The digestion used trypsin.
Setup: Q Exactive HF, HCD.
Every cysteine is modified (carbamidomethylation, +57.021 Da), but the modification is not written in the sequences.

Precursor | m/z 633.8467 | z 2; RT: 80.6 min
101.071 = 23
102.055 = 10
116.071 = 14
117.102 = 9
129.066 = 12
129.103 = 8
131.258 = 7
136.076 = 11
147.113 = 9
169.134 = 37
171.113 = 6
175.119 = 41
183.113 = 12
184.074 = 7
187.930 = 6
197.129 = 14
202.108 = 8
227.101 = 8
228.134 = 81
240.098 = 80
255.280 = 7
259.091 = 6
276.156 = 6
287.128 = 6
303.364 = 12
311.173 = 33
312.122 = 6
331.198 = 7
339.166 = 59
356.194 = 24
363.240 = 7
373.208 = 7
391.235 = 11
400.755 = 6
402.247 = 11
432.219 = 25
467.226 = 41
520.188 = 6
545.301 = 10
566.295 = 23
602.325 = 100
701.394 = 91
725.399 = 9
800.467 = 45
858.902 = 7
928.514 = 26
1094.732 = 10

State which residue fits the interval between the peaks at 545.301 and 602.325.
The match is glycine (G): gap 57.024, residue mass 57.021.

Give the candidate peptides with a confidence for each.
(-17.03)-QQVQVVGLQER 99%

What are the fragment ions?
602.325 = y5; 701.394 = y6; 228.134 = int(QV); 240.098 = b2; 339.166 = b3; 800.467 = y7; 175.119 = y1; 467.226 = b4; 311.173 = a3; 928.514 = y8; 432.219 = y3; 356.194 = int(QVQ); 101.071 = Q immonium; 566.295 = b5; 545.301 = y4; 102.055 = E immonium; 171.113 = int(GL)

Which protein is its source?
Kinesin-like protein (KIF2A, A0ABI7YBP7), residues 392 to 402; number of other genes with the same peptide: 1.

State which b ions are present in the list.
b2, b3, b4 and b5.

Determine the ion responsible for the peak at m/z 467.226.
m/z 467.226 is assigned as b4, that is, the first 4 residues (QQVQ), charge 1+.